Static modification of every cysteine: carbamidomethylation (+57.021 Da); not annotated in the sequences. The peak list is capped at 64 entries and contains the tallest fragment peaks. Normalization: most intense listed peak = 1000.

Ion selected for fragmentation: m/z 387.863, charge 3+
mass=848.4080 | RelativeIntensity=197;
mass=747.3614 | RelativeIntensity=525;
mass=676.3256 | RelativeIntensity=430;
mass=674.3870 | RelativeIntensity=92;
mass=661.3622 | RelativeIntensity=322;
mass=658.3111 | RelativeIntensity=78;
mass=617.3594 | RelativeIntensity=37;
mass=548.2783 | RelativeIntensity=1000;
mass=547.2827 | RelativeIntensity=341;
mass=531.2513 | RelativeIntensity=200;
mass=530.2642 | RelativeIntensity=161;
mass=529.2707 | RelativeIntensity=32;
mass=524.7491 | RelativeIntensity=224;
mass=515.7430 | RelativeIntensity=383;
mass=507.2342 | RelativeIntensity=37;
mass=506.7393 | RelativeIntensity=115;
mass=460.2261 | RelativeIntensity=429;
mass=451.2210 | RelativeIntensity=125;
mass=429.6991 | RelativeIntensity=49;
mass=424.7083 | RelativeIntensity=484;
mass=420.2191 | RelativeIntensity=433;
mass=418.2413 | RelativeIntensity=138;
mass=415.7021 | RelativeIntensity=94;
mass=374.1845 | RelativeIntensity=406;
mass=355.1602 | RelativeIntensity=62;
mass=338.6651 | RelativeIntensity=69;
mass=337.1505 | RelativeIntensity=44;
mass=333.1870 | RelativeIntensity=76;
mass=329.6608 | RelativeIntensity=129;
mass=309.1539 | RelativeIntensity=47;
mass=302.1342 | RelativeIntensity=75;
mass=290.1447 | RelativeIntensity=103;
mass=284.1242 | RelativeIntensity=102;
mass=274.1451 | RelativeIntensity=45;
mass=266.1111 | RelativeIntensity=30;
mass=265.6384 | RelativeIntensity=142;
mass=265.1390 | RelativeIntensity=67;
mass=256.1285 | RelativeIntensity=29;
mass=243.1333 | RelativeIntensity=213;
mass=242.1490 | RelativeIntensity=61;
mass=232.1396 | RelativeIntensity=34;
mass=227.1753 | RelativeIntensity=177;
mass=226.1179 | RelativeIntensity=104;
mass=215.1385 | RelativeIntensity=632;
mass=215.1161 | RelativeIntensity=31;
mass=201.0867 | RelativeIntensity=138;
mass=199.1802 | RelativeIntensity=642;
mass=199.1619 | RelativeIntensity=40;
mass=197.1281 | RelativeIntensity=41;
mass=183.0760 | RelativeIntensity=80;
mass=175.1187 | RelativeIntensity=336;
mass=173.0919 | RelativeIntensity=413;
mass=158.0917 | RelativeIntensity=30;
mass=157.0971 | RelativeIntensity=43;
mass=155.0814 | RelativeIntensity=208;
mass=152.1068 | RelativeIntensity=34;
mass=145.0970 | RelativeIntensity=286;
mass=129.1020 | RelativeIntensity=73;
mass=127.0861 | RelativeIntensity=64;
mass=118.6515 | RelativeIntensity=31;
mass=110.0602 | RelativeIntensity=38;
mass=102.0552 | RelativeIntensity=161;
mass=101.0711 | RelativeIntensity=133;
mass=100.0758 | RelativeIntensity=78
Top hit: LEATAEEKDR [99%]
Chemical formula: C47H80N14O20
Theoretical neutral mass: 1160.5673 Da
Bonds covered: 9 of 9
Neutral mass: 1160.567 Da
Residues whose order the peaks leave open: none
Ion assignments:
- immonium E, 102.0552
- internal AT-28, 145.0970
- internal AT-18, 155.0814
- y1-17, 158.0917
- internal AT, 173.0919
- y1, 175.1187
- internal EA-18, 183.0760
- internal EA, 201.0867
- a2, 215.1385
- b2, 243.1333
- y4-18^2+, 265.1390
- y4^2+, 274.1451
- internal EAT-18, 284.1242
- y2, 290.1447
- internal EAT, 302.1342
- y5-18^2+, 329.6608
- y5^2+, 338.6651
- y6^2+, 374.1845
- y7-18^2+, 415.7021
- y3, 418.2413
- y7^2+, 424.7083
- y8-18^2+, 451.2210
- y8^2+, 460.2261
- y9-18^2+, 515.7430
- y9^2+, 524.7491
- y4-18, 529.2707
- y4, 547.2827
- y5-18, 658.3111
- y5, 676.3256
- y6, 747.3614
- y7, 848.4080

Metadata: The sample was taken from Marchantia polymorpha. The sample: run type: fraction series; material: thallus with rhizoids; pooled conditions: Tak-1, Tak-2, Mpfer-1, Mpmri-1; extract: strong cation exchange fractionation; fraction: SCX fraction 6. Proteins were proteolysed with trypsin. The fragmentation method was HCD, and the measurements were made on Q Exactive Plus.